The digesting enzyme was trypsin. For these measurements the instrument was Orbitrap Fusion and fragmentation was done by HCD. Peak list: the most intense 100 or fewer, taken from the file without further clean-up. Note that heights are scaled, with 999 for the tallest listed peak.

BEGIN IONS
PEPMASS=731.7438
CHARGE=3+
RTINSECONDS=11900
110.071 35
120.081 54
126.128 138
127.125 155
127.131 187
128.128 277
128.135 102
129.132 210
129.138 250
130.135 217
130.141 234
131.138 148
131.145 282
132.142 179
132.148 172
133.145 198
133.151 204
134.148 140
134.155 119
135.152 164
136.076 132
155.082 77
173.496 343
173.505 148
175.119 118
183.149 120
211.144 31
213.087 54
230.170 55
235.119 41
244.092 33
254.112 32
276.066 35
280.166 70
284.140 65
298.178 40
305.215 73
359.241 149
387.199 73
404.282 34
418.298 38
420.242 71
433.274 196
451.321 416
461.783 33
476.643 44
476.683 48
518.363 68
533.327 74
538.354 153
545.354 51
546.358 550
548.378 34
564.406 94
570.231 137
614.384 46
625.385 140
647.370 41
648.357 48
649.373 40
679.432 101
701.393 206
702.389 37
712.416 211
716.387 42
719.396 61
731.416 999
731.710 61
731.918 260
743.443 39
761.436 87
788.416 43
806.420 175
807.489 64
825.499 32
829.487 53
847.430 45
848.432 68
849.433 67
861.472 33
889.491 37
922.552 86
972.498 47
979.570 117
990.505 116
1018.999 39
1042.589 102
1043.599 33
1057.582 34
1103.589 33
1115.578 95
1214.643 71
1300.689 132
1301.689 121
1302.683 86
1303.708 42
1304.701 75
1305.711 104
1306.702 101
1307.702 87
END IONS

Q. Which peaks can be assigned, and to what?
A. 451.321 = y1, 538.354 = y2, 625.385 = y3, 712.416 = y4, 825.499 = y5, 922.552 = y6, 461.783 = y6++, 979.570 = y7, 433.274 = b2, 546.358 = b3, 829.487 = b5, 1115.578 = b8, 1214.643 = b9, 807.489 = y5-H2O, 518.363 = a3, 280.166 = internal-PLS-H2O, 298.178 = internal-PLS, 570.231 = internal-PWGND, 305.215 = tag ion, 126.128 = reporter ion, 127.125 = reporter ion, 127.131 = reporter ion, 128.128 = reporter ion, 128.135 = reporter ion, 129.132 = reporter ion, 129.138 = reporter ion, 130.135 = reporter ion, 130.141 = reporter ion, 131.138 = reporter ion, 131.145 = reporter ion, 132.142 = reporter ion, 132.148 = reporter ion, 133.145 = reporter ion, 133.151 = reporter ion, 134.148 = reporter ion, 134.155 = reporter ion, 135.152 = reporter ion

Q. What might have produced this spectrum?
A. [+304.2071]-GAIPWGNDVGPLSSSK[+304.2071]
Certainty: near certain, 99%

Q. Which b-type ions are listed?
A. b2, b3, b5, b8 and b9.

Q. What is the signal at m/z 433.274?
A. m/z 433.274 = b2; the first 2 residues (GA), charge 1+.

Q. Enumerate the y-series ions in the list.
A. y1, y2, y3, y4, y5, y6 and y7.